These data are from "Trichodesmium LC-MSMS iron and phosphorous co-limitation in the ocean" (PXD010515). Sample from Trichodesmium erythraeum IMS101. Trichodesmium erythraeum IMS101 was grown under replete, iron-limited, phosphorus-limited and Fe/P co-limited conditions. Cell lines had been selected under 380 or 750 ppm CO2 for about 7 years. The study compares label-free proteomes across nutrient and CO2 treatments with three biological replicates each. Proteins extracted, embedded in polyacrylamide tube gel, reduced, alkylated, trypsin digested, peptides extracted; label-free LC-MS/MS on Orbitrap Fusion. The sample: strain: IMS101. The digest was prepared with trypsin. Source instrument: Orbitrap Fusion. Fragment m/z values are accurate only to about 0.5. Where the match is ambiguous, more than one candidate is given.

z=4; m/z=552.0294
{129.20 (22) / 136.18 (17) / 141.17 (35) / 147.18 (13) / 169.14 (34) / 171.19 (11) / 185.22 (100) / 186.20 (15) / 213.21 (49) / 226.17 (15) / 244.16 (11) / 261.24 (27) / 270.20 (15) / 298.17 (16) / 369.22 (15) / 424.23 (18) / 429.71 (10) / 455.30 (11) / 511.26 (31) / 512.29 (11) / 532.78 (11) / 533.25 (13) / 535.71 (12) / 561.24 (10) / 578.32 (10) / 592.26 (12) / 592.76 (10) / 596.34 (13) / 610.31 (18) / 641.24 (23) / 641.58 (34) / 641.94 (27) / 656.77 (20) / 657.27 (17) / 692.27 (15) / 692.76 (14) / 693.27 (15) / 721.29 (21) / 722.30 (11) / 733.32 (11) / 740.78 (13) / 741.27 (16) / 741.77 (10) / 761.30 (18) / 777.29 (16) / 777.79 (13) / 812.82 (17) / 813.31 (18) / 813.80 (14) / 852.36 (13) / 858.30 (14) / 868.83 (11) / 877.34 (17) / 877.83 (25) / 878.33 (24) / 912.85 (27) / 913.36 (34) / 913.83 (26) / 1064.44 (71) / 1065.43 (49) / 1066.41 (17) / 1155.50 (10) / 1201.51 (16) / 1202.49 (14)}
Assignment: LVAPAEASQHHPDLEVSYNK (0.99)
Theoretical neutral mass: 2204.0862 Da
Error: +1.0 ppm
Backbone bonds with an ion: 14 of 19
Species: Trichodesmium erythraeum
Precursor neutral mass: 2204.088 Da
Peak identities: 136.18 is Y immonium, 147.18 is y1, 185.22 is a2, 213.21 is b2, 244.16 is y2-NH3, 261.24 is y2, 424.23 is y3, 511.26 is y4, 512.29 is y4 M+1, 532.78 is y9(2+) or b15(3+), 592.26 is y10-H2O(2+) or y5-H2O, 610.31 is y5, 641.58 is y17(3+), 777.29 is y13(2+), 812.82 is y14(2+), 852.36 is y7, 877.34 is y15(2+), 913.36 is y16(2+), 1064.44 is y9, 1065.43 is y9 M+1, 1201.51 is y10, 1202.49 is y10 M+1